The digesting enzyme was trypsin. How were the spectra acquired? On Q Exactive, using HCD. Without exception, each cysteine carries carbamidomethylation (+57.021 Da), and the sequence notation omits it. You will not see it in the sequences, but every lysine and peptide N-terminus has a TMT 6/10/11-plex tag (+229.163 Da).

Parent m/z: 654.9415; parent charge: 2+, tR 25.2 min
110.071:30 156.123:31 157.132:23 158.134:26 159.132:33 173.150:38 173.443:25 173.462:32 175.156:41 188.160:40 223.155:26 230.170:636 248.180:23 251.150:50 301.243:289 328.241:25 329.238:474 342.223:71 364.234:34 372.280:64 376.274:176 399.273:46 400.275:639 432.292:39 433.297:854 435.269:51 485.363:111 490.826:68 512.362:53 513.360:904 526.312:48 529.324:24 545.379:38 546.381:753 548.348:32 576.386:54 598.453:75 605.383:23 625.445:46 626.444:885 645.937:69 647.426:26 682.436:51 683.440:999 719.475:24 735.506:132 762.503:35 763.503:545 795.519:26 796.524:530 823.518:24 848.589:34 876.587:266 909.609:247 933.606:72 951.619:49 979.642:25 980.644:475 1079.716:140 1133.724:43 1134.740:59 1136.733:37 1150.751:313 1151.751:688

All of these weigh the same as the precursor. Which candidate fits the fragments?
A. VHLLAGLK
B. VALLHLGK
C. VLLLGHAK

Chosen: B (VALLHLGK).

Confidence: 0.99
Ion assignments:
imm(H) 110.071
int LH-CO 223.155
intact tag 230.170
int LH 251.150
a1 301.243
b1 329.238
y4^2 342.223
int LLH 364.234
a2 372.280
y1 376.274
b2 400.275
y2 433.297
int ALLH 435.269
a3 485.363
y7^2 490.826
b3 513.360
y3 546.381
b4 626.444
prec-H2O^2 645.937
y4 683.440
a5 735.506
b5 763.503
y5 796.524
a6 848.589
b6 876.587
y6 909.609
b7 933.606
y7 980.644